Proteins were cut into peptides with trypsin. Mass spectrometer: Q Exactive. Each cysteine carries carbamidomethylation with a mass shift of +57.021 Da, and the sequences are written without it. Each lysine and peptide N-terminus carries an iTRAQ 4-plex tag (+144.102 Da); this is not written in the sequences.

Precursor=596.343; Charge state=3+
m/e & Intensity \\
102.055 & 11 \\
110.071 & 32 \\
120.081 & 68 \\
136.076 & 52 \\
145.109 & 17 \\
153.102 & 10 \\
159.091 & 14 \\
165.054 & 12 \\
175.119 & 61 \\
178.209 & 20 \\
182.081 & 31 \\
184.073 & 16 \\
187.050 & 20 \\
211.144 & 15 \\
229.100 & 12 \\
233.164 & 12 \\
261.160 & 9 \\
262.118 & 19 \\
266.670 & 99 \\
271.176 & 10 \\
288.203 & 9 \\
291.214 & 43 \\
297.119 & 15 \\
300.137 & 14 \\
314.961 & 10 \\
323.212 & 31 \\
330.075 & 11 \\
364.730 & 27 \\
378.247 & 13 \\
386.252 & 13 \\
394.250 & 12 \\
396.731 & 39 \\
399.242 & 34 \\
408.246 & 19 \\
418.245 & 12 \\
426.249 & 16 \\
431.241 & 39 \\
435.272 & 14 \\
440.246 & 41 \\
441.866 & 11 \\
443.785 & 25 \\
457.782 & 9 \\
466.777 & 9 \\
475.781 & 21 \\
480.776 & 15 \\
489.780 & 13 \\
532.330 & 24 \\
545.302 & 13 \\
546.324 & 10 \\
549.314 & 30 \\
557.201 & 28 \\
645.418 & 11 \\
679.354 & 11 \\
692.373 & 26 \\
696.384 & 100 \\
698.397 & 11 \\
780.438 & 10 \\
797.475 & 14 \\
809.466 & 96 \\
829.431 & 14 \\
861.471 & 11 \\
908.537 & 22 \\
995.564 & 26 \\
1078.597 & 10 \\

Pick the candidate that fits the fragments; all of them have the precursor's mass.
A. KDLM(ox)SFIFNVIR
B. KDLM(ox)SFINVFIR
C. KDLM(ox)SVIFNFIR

KDLM(ox)SVIFNFIR, choice C. Ion matches (b and y): 10 for A, 11 for B and 16 for C.

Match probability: 0.99
Fragment matches: y1 175.119; y2 288.203; y3 435.272; y4 549.314; y5 696.384; y6 809.466; y7 908.537; y8 995.564; b2 532.330; b2++ 266.670; b3 645.418; b3++ 323.212; b4++ 396.731; b5++ 440.246; b6++ 489.780; b7++ 546.324; y2-NH3 271.176; y3-NH3 418.245; y5-NH3 679.354; y9-CH4SO 1078.597; b5-H2O 861.471; b5-H2O++ 431.241; b6-H2O++ 480.776; internal IF-CO 233.164; internal IF 261.160; internal FN 262.118; imm. F 120.081; cleaved tag 145.109